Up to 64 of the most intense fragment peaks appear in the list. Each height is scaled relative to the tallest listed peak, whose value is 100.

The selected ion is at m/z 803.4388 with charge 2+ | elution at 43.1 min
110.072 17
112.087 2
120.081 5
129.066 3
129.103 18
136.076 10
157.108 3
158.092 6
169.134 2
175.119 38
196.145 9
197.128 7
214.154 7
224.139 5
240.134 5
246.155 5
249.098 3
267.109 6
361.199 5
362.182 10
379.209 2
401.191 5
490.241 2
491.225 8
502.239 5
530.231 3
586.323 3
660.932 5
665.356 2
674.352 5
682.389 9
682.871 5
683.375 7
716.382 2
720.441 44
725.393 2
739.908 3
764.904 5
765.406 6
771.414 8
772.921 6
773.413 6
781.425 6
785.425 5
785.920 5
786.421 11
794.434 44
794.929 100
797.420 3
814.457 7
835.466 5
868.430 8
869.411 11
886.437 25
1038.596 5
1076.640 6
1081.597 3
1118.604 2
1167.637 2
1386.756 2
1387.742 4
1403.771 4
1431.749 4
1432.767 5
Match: QIHEIKDFLLTAR + a sodium ion in place of a proton (+21.982 Da) (site open), 0.90
Observed mass: 1604.863 Da
Annotated peaks: 110.07 -> Imm-H, 112.09 -> Imm-R-NH3, 120.08 -> Imm-F, 157.11 -> y1-H2O, 158.09 -> y1-NH3, 175.12 -> y1, 214.15 -> a2, 224.14 -> b2-H2O, 246.16 -> y2, 361.20 -> b3-H2O, 362.18 -> b3-NH3, 379.21 -> b3, 502.24 -> a4, 530.23 -> b4, 674.35 -> y11-NH3++, 682.87 -> y11++, 683.38 -> y11++ 13C, 716.38 -> b12++, 720.44 -> y6, 771.41 -> b6, 794.43 -> parent-H2O++, 794.93 -> parent-NH3++, 835.47 -> y7, 868.43 -> b7-H2O, 869.41 -> b7-NH3, 886.44 -> b7, 1076.64 -> y9, 1403.77 -> a12, 1431.75 -> b12

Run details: Sample organism: Arabidopsis thaliana. Sample details: material: seedlings, 3 days old; strain: Col-0; genotype: pACTIN2::FLAG-eL18y transgenic; extract: anti-FLAG immunoprecipitate; method: in-gel digest, nanoLC-MS/MS Q Exactive. Peptides were generated by digestion with trypsin. The fragments were produced by HCD.